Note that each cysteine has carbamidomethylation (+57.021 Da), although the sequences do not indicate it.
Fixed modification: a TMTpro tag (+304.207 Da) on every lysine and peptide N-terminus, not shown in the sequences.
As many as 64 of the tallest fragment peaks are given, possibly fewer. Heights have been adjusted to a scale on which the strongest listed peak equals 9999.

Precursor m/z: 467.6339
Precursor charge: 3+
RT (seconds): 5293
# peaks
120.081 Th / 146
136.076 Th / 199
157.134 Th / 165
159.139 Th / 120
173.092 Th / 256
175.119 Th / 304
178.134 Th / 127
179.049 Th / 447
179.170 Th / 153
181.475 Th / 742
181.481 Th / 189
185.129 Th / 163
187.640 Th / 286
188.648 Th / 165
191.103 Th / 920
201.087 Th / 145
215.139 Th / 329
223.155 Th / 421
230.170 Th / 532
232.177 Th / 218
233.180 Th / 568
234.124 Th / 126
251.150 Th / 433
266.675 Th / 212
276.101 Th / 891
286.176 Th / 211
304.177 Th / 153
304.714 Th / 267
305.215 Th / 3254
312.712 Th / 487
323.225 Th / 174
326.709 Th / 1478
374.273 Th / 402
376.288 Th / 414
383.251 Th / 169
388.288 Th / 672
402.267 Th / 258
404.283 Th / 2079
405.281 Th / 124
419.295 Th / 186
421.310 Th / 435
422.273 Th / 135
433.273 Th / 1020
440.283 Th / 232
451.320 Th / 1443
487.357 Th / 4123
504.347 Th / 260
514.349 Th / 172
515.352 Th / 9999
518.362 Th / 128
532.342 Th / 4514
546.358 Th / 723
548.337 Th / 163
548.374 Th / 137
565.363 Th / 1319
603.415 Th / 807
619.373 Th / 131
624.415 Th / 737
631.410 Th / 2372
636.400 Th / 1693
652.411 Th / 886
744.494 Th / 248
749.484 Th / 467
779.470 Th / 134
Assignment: PLHLANK
Estimated confidence: near certain, 99%
Mods: only the fixed ones; Formula: C52[13C]14H111N13[15N]4O15; Calculated monoisotopic mass: 1399.8797 Da; Cleavages seen: 6 of 6; Precursor neutral mass: 1399.880 Da; Order not shown by the fragments: none
Peaks accounted for: int. LA-CO 157.134 | int. LA 185.129 | int. LH-CO 223.155 | int. LH 251.150 | intact tag 305.215 | b3^2+ 326.709 | a1 374.273 | b4^2+ 383.251 | b1 402.267 | y1 451.320 | a2 487.357 | b2 515.352 | y2-NH3 548.337 | y2 565.363 | y3-NH3 619.373 | a3 624.415 | y3 636.400 | b3 652.411 | y4 749.484

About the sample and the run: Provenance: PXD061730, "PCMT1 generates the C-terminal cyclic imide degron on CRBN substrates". Species listed for the study: Homo sapiens and Mus musculus. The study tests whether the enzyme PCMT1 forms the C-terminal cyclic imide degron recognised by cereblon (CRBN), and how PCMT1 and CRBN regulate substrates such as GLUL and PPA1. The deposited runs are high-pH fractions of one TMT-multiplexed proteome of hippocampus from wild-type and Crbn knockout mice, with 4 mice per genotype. Urea lysis, reduction and alkylation, methanol-chloroform precipitation, Lys-C/trypsin digestion, TMTpro 16-plex labelling, high-pH reverse-phase fractionation into 20 pooled fractions, LC-MS/MS on an Orbitrap Eclipse. Sample conditions: run type: fraction series; material: hippocampus; tmt channels: wild type and Crbn knockout mice (4 each); fraction: 7. Cleavage enzyme: trypsin. Spectra were recorded on Orbitrap Eclipse using HCD fragmentation.